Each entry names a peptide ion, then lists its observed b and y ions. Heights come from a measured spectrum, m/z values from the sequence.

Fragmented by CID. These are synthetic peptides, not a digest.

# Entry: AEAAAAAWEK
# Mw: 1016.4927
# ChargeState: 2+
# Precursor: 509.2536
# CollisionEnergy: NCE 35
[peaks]
147.113 / 0.013 y1
201.087 / 0.401 b2
272.124 / 0.249 b3
276.155 / 0.044 y2
302.658 / 0.002 y5 2+
338.177 / 0.004 y6 2+
343.161 / 0.223 b4
373.695 / 0.002 y7 2+
409.214 / 0.092 y8 2+
414.198 / 0.215 b5
462.235 / 0.160 y3
473.735 / 0.037 y9 2+
485.235 / 0.201 b6
533.272 / 0.283 y4
556.273 / 0.128 b7
604.309 / 0.457 y5
675.346 / 0.564 y6
742.352 / 0.055 b8
746.383 / 0.362 y7
817.420 / 1.000 y8
871.394 / 0.097 b9
946.463 / 0.004 y9

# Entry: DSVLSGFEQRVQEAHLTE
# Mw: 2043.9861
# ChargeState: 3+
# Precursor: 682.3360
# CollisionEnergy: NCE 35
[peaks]
203.066 / 0.007 b2
249.108 / 0.012 y2
250.129 / 0.002 y4 2+
302.135 / 0.132 b3
350.169 / 0.001 y6 2+
362.192 / 0.006 y3
414.198 / 0.008 y7 2+
415.219 / 0.107 b4
463.733 / 0.004 y8 2+
499.251 / 0.024 y4
502.251 / 0.096 b5
541.783 / 0.067 y9 2+
559.272 / 0.030 b6
560.275 / 0.082 b10 2+
570.288 / 0.029 y5
605.812 / 0.086 y10 2+
609.809 / 0.139 b11 2+
670.334 / 0.118 y11 2+
699.331 / 0.053 y6
706.341 / 0.026 b7
738.360 / 0.036 b13 2+
743.868 / 0.115 y12 2+
772.379 / 0.551 y13 2+
815.895 / 1.000 y14 2+
827.389 / 0.087 y7
835.383 / 0.022 b8
842.408 / 0.033 b15 2+
872.437 / 0.805 y15 2+
898.950 / 0.119 b16 2+
921.971 / 0.301 y16 2+
926.458 / 0.033 y8
949.474 / 0.669 b17 2+
963.442 / 0.019 b9
965.487 / 0.006 y17 2+
1082.559 / 0.001 y9
1119.543 / 0.009 b10
1210.617 / 0.001 y10
1218.611 / 0.010 b11
1346.670 / 0.001 b12
1475.713 / 0.001 b13

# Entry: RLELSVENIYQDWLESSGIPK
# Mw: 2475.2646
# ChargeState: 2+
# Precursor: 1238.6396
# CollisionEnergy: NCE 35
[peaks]
357.250 / 0.002 y3
399.235 / 0.067 b3
414.271 / 0.039 y4
501.303 / 0.066 y5
512.319 / 0.018 b4
566.288 / 0.020 y10 2+
588.335 / 0.120 y6
599.351 / 0.037 b5
609.330 / 0.022 b10 2+
630.317 / 0.043 y11 2+
673.359 / 0.021 b11 2+
698.420 / 0.112 b6
711.849 / 0.002 y12 2+
717.378 / 0.065 y7
730.873 / 0.044 b12 2+
768.391 / 0.011 y13 2+
823.912 / 0.050 b13 2+
825.412 / 0.002 y14 2+
827.462 / 0.279 b7
830.462 / 0.076 y8
889.933 / 0.033 y15 2+
939.468 / 0.031 y16 2+
941.505 / 0.165 b8
982.984 / 0.026 y17 2+
988.492 / 0.039 b16 2+
1016.541 / 0.671 y9
1032.008 / 0.025 b17 2+
1039.526 / 0.013 y18 2+
1054.589 / 0.478 b9
1060.518 / 0.128 b18 2+
1104.047 / 0.075 y19 2+
1117.060 / 0.114 b19 2+
1131.568 / 0.192 y10
1160.589 / 0.027 y20 2+
1165.587 / 0.023 b20 2+
1217.652 / 0.303 b10
1259.627 / 0.031 y11
1345.711 / 0.346 b11
1422.690 / 0.185 y12
1460.738 / 1.000 b12
1535.774 / 0.024 y13
1646.817 / 0.235 b13
1649.817 / 0.136 y14
1759.901 / 0.186 b14
1778.859 / 0.032 y15
1877.928 / 0.017 y16
1888.944 / 0.213 b15
1964.960 / 0.020 y17
1975.976 / 0.056 b16

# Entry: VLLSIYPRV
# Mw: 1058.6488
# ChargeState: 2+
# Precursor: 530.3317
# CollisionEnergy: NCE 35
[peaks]
213.160 / 0.528 b2
274.187 / 0.053 y2
324.197 / 0.020 y5 2+
326.244 / 0.267 b3
371.240 / 0.456 y3
413.276 / 0.262 b4
424.255 / 0.551 y7 2+
471.792 / 0.102 b8 2+
480.797 / 0.086 y8 2+
534.303 / 0.042 y4
647.388 / 0.435 y5
689.423 / 0.151 b6
734.420 / 0.903 y6
786.476 / 0.016 b7
847.504 / 1.000 y7
942.577 / 0.008 b8
960.588 / 0.017 y8

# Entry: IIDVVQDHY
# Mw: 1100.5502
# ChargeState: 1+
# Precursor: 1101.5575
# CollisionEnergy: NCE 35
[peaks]
319.140 / 0.066 y2
342.202 / 0.058 b3
434.167 / 0.117 y3
441.271 / 0.121 b4
540.339 / 0.124 b5
562.226 / 0.191 y4
661.294 / 0.357 y5
668.398 / 0.061 b6
760.362 / 0.570 y6
783.425 / 0.216 b7
875.389 / 0.338 y7
920.484 / 1.000 b8
988.473 / 0.034 y8

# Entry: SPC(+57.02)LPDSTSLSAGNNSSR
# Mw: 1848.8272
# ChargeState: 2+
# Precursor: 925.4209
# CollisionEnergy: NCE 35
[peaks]
262.151 / 0.003 y2
345.123 / 0.081 b3
349.183 / 0.041 y3
453.225 / 0.002 y9 2+
458.207 / 0.186 b4
463.226 / 0.018 y4
496.741 / 0.001 y10 2+
547.265 / 0.005 y11 2+
555.260 / 0.009 b5
577.269 / 0.020 y5
634.290 / 0.152 y6
670.286 / 0.060 b6
696.821 / 0.138 y14 2+
705.327 / 0.126 y7
753.363 / 0.059 y15 2+
757.319 / 0.023 b7
792.359 / 0.311 y8
833.378 / 0.071 y16 2+
858.366 / 0.038 b8
881.905 / 0.036 y17 2+
905.444 / 0.072 y9
945.398 / 0.012 b9
992.476 / 0.140 y10
1058.482 / 0.076 b10
1093.523 / 0.081 y11
1145.514 / 0.031 b11
1180.555 / 0.189 y12
1216.551 / 0.037 b12
1273.573 / 0.010 b13
1295.582 / 0.038 y13
1387.616 / 0.010 b14
1392.635 / 1.000 y14
1501.659 / 0.014 b15
1505.719 / 0.075 y15
1588.691 / 0.009 b16
1665.750 / 0.012 y16
1675.723 / 0.004 b17